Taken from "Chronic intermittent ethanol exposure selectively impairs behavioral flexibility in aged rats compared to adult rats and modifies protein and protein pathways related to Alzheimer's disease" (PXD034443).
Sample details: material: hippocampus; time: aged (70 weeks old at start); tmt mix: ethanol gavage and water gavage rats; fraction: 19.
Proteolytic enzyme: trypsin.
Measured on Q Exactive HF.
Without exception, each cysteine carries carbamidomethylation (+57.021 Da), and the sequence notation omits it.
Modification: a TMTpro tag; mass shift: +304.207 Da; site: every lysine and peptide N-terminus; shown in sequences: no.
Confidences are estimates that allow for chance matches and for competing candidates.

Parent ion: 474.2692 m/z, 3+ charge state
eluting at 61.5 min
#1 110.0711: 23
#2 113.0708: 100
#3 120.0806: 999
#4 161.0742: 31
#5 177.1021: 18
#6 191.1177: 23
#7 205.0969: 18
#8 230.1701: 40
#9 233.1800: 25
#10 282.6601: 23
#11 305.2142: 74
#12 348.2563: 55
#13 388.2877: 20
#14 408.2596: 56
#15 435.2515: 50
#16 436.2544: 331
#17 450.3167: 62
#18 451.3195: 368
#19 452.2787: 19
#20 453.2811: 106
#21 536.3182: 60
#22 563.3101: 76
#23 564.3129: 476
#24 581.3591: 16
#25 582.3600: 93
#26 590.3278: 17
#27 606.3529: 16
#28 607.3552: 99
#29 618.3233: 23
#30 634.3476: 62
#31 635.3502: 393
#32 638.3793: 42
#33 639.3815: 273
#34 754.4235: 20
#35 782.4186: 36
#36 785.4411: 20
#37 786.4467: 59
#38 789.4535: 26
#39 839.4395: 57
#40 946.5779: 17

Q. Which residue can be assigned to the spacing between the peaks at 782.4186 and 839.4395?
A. The residue mass of glycine (G) is 57.0215, which matches the gap of 57.0209.

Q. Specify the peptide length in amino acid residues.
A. 7 residues long.

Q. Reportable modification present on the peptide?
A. No reportable modification.

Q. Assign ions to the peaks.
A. 120.0806 is Imm-F | 177.1021 is int. FG-28 | 205.0969 is int. FG | 305.2142 is tag ion | 408.2596 is a1 | 436.2544 is b1 | 451.3195 is y1 | 536.3182 is a2 | 564.3129 is b2 | 582.3600 is y2 | 607.3552 is a3 | 618.3233 is b3-17 | 635.3502 is b3 | 639.3815 is y3 | 754.4235 is a4 | 782.4186 is b4 | 786.4467 is y4 | 839.4395 is b5

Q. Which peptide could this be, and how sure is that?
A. MQAFGMK
Estimated probability: 99%

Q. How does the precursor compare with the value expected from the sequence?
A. The mass error is -0.4 ppm, as the calculated m/z is 474.2694.

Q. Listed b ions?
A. b1, b2, b3, b4 and b5.

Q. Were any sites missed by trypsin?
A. Zero.

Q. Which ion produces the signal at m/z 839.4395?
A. What appears at m/z 839.4395 is b5, namely the first 5 residues (MQAFG), charge 1+.